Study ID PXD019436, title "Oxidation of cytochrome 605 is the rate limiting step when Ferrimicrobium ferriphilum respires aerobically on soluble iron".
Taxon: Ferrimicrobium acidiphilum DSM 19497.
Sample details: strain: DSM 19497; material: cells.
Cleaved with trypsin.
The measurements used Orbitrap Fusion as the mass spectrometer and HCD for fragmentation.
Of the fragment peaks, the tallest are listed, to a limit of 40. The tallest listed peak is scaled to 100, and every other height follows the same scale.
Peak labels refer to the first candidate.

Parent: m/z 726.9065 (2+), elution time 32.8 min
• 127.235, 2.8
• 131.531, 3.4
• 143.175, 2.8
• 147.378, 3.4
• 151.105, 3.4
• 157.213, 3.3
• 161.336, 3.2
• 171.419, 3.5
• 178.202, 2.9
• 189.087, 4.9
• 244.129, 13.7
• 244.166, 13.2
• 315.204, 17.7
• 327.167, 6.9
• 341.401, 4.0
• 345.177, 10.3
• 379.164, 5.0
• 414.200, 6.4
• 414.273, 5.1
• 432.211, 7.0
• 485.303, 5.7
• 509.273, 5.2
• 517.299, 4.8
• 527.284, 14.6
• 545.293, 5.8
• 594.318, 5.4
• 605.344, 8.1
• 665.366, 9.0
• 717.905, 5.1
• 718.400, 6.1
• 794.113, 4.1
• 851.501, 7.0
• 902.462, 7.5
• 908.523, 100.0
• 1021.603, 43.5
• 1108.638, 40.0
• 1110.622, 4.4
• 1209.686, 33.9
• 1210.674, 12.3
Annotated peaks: 244.166 is y2 +PK, 315.204 is y3 +A, 414.273 is y4 +V, 485.303 is y5 +A, 851.501 is y9, 908.523 is y10 +G, 1021.603 is y11 +L, 1108.638 is y12 +S, 1209.686 is y13 +T, 605.344 is y13^2, 244.129 is b3 +SGV, 345.177 is b4 +T, 432.211 is b5 +S, 545.293 is b6 +L, 327.167 is b4-H2O, 414.200 is b5-H2O, 527.284 is b6-H2O, 517.299 is a6, 717.905 is precursor-H2O^2, 718.400 is precursor-NH3^2, 189.087 is internal TS
Leading candidate: SGVTSLGN(-17.03)GVLAVAPK [0.70]
Observed mass: 1451.798 Da